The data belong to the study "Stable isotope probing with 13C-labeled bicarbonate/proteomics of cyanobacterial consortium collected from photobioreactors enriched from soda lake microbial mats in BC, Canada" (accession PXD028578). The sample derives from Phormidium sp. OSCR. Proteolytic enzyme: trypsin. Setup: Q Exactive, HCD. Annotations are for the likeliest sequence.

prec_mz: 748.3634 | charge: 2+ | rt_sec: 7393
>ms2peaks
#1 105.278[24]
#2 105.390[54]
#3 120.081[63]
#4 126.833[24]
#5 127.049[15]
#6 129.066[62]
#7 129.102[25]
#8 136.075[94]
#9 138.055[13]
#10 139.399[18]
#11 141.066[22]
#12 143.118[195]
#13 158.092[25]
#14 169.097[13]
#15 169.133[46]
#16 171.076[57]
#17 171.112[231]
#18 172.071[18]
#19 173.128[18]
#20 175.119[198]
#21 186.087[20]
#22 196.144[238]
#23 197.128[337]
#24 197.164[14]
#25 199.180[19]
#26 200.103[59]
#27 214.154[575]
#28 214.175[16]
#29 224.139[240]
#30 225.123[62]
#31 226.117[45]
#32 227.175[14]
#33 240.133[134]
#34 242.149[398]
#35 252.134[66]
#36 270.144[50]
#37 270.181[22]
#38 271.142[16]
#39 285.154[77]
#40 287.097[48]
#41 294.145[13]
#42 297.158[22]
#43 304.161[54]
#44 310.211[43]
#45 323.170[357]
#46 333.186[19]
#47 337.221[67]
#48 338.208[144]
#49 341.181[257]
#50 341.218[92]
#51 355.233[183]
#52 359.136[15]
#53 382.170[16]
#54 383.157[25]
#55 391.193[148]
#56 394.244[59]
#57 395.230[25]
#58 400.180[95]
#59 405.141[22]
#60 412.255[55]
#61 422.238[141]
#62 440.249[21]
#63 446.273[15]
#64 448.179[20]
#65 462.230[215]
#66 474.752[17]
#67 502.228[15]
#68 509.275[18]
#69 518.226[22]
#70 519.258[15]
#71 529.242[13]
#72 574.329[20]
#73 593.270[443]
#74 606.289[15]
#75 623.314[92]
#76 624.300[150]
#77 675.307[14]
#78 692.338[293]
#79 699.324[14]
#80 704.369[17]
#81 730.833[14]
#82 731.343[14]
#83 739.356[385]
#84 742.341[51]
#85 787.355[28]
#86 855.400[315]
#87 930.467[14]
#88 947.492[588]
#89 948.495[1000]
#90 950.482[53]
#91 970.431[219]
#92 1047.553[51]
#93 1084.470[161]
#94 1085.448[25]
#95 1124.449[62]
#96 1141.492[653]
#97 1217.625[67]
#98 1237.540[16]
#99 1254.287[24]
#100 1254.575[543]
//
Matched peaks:
y1+ 175.119
y2+ 304.161
y3+ 391.193
y4+ 462.230
y5+ 593.270
y6+ 692.338
y7+ 855.400
y8+ 970.431
y9+ 1084.470
y10+ 1141.492
y11+ 1254.575
b2+ 242.149
b3+ 355.233
b4+ 412.255
y1-NH3+ 158.092
y6-NH3+ 675.307
y11-NH3+ 1237.540
b2-H2O+ 224.139
b2-NH3+ 225.123
b3-H2O+ 337.221
b3-NH3+ 338.208
b4-H2O+ 394.244
b4-NH3+ 395.230
b5-NH3+ 509.275
b6-H2O+ 623.314
b6-NH3+ 624.300
b7-NH3+ 787.355
a2+ 214.154
p-H2O++ 739.356
int LG-CO 143.118
int LG 171.112
int GN 172.071
int LL-CO 199.180
int LL 227.175
int LGN 285.154
int GND 287.097
int LGND 400.180
imm(Y) 136.075
Top candidate: QLLGNDYVMASER
Posterior probability: 99%
Modified residues: none
Molecular formula: C63H102N18O22S
Calculated monoisotopic mass: 1494.7137 Da
Mass error: -1.0 ppm
Intensity explained: 59%
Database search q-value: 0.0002